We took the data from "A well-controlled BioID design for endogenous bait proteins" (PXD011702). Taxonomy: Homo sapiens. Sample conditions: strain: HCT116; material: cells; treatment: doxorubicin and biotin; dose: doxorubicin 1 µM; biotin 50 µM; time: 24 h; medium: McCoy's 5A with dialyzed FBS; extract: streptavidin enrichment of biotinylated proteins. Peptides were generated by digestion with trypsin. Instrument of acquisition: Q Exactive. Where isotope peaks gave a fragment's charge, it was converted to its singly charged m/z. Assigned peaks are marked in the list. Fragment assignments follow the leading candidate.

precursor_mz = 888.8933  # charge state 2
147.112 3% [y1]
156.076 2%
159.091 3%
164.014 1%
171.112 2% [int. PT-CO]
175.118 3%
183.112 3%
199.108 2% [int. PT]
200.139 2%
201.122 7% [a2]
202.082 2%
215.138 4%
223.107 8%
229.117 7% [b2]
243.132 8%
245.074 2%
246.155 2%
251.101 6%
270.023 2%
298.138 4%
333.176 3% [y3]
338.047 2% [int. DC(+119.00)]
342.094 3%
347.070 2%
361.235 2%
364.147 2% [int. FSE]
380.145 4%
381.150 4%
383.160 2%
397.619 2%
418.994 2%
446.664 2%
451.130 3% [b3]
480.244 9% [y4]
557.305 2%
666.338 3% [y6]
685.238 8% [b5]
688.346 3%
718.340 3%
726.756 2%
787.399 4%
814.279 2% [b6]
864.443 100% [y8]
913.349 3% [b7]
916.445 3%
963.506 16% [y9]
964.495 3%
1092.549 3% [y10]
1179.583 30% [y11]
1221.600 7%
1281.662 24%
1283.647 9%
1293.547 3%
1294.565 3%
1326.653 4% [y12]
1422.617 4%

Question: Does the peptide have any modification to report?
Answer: Yes. The peptide carries the following: cysteinylation on C3.

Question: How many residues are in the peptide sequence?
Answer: Number of residues: 15.

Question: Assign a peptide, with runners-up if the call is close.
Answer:
  IDC(+119.00)FSEVPTSVFGEK | 90%

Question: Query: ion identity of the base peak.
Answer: The peak at m/z 864.443 is the ion y8, which here means the last 8 residues (PTSVFGEK), charge 1+.

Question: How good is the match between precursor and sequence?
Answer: Calculation gives m/z 888.8946, hence an error of -1.4 ppm.

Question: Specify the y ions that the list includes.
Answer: y1, y3, y4, y6, y8, y9, y10, y11 and y12.

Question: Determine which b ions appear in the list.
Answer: b2, b3, b5, b6 and b7.